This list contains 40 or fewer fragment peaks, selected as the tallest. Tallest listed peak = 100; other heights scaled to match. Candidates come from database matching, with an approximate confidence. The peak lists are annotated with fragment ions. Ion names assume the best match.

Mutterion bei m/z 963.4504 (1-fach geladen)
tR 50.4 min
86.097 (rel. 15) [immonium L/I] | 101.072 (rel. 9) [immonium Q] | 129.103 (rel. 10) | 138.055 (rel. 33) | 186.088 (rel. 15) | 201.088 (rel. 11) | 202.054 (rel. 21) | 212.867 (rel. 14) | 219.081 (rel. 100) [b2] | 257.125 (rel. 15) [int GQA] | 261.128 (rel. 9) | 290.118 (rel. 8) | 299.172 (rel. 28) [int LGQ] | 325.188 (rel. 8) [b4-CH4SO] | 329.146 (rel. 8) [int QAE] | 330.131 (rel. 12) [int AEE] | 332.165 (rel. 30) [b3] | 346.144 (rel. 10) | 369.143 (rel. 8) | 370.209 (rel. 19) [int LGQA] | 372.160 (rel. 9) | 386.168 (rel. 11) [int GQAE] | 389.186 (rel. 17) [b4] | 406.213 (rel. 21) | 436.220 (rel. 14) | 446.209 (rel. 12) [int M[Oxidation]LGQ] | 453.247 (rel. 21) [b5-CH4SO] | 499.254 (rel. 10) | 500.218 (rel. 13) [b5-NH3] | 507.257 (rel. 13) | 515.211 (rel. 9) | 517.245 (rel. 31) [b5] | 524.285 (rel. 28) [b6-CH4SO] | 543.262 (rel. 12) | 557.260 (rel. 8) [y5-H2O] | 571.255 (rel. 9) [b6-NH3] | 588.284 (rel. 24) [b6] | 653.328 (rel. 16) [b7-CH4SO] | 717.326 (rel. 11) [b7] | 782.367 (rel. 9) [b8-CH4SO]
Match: AM[Oxidation]LGQAEEV (prob. 99%)
PTMs: oxidation on M2; Formula: C39H66N10O16S; Calculated mass: 962.4379 Da; Error: +5.4 ppm; Explained intensity: 67%; Bond coverage: 6 of 8; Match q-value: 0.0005; Precursor neutral mass: 962.443 Da

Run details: organism=Homo sapiens. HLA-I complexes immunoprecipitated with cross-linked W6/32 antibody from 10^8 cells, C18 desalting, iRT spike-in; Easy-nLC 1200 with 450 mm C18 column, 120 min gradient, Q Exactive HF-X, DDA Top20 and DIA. Was there a digestion step? No, the peptides were measured without protease treatment. The spectra were recorded with HCD fragmentation.